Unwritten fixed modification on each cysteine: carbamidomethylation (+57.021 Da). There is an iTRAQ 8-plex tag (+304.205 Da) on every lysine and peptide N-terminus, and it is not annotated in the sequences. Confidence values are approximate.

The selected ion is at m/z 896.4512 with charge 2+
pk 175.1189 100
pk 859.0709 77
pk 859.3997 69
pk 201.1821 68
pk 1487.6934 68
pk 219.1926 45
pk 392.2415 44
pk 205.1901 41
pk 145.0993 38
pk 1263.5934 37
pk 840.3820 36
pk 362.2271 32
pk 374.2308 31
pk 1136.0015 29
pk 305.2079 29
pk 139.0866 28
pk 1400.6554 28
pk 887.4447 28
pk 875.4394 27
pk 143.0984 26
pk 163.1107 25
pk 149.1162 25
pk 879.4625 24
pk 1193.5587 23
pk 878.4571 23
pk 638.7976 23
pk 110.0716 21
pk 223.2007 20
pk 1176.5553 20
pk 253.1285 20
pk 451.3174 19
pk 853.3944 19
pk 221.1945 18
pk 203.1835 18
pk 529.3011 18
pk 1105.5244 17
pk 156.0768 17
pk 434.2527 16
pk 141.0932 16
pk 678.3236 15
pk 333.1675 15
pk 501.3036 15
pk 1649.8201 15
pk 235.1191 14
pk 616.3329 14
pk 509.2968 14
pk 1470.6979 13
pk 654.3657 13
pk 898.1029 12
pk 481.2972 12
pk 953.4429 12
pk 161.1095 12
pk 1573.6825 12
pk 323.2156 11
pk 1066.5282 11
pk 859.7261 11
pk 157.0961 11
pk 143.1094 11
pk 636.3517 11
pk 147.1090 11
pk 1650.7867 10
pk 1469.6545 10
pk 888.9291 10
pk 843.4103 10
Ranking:
1. SHSATEMNNLVER [0.99]
Modified residues: only the fixed ones; Formula: C66[13C]7H122N23[15N]O26S; Calculated mass: 1790.8888 Da; Precursor mass error: -0.5 ppm; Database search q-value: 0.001; Protein match: Heat shock protein (C7M84_002199, A0A3R7MCL9); Residues: 275-287; Species: Penaeus vannamei; Residues the ladder does not order: T5-E6, M7-N9, L10-E12
Assignments: 175.1189 y1 | 392.2415 b1 | 1263.5934 y11 | 1400.6554 y12 | 887.4447 precursor-H2O²⁺ | 875.4394 y7 | 638.7976 b9²⁺ | 110.0716 H immonium | 1176.5553 y10 | 529.3011 b2 | 1105.5244 y9 | 501.3036 a2 | 616.3329 b3

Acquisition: Sample organism: Penaeus vannamei. Sample details: material: hepatopancreas; treatment: white spot syndrome virus infection; time: 12 h post infection. The proteins were cleaved with trypsin. Acquired on Q Exactive HF.